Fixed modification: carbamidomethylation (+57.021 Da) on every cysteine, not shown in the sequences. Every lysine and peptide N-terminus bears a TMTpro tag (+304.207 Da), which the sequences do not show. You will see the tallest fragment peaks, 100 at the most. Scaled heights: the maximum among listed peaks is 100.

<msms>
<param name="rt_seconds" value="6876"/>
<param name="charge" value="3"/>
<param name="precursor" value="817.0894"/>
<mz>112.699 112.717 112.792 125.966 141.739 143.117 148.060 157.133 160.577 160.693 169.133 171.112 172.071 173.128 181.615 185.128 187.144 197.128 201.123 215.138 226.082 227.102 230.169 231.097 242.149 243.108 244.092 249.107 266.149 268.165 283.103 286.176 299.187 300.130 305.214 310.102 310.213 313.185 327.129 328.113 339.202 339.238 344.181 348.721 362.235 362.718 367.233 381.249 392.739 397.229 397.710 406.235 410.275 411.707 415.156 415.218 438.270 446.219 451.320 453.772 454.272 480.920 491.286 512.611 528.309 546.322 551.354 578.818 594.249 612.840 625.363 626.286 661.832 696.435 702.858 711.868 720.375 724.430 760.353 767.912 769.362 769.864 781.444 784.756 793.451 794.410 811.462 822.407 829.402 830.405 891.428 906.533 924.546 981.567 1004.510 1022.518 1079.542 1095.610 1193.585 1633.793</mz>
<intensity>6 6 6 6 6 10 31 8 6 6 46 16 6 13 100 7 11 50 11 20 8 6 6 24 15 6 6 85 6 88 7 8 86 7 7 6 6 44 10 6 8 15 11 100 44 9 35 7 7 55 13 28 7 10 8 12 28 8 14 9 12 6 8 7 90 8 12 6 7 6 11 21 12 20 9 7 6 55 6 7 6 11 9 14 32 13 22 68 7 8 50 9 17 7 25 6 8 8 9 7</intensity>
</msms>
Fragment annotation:
148.060,y1+
231.097,y2-H2O+
242.149,internal AVA
249.107,y2+
268.165,internal PVA
286.176,internal ALT
300.130,internal GNQ
305.214,cleaved tag
310.213,internal LPV
344.181,y3-H2O+
362.235,b1+
367.233,internal PVAV
381.249,internal LPVA
415.156,internal GNQD
415.218,y4-H2O+
438.270,internal PVAVA
528.309,b3-H3PO4+
551.354,internal PVAVAL
625.363,b4-H3PO4+
626.286,b3+
724.430,b5-H3PO4+
781.444,y8-H2O+
794.410,a5+
811.462,b6-H3PO4+
822.407,b5+
891.428,b6-H2O+
924.546,b7-H3PO4+
981.567,b8-H3PO4+
1004.510,b7-H2O+
1022.518,b7+
1079.542,b8+
1095.610,b9-H3PO4+
1193.585,b9+
Match: GPS(+79.97)PVSLGNQDTLPVAVALTE
Conf.: high
Formula: C98[13C]7H175N24[15N]2O38P; Bonds covered: 8 of 20; Protein: F-BAR domain only protein 2 (FCHO2, Q0JRZ9); Position in protein: 531-551; Protein's organism: Homo sapiens; Precursor neutral mass: 2448.246 Da; Residues whose order the peaks leave open: P2-S3, P4-V5, S6-L7, Q10-L19

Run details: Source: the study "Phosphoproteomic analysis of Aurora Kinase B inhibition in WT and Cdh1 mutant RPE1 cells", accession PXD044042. The analysed material came from Homo sapiens. Conditions of this sample: strain: RPE1; material: cells; tmt mix: wild type and Cdh1 mutant, barasertib and untreated. The proteins underwent trypsin digestion. Spectra were recorded on Orbitrap Eclipse using HCD fragmentation.